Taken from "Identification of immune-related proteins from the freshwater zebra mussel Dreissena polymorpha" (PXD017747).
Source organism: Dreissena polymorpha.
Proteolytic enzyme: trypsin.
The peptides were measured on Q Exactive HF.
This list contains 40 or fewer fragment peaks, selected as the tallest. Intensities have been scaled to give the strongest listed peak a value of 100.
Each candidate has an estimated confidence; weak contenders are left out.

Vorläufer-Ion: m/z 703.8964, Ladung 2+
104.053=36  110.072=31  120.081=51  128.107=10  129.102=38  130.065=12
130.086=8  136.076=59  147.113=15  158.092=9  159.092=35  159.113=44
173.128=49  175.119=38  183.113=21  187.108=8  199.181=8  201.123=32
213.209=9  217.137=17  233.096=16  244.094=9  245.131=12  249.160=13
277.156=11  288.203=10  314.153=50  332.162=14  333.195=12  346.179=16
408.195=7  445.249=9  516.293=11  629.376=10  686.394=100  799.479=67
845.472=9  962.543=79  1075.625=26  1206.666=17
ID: VTMLYLGLNNIR
Estimated confidence: 0.99
Modifications: none
Theoretical neutral mass: 1405.7752 Da
Precursor error: +2.2 ppm
Cleavages seen: 9 of 11
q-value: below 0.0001
Organism: Dreissena polymorpha
Measured neutral mass: 1405.778 Da
Order not shown by the fragments: V1-T2
Identified fragments: y6 at 686.394 | y8 at 962.543 | y7 at 799.479 | imm. Y at 136.076 | b3-H2O at 314.153 | a2 at 173.128 | y1 at 175.119 | imm. M at 104.053 | b2 at 201.123 | y9 at 1075.625 | b2-H2O at 183.113 | int ML-CO at 217.137 | y10 at 1206.666 | int TML at 346.179 | int TM at 233.096 | b3 at 332.162 | int LY-CO at 249.160 | int ML at 245.131 | int LY at 277.156 | y4 at 516.293 | y2 at 288.203 | y5 at 629.376 | b4 at 445.249 | y1-NH3 at 158.092 | int MLY at 408.195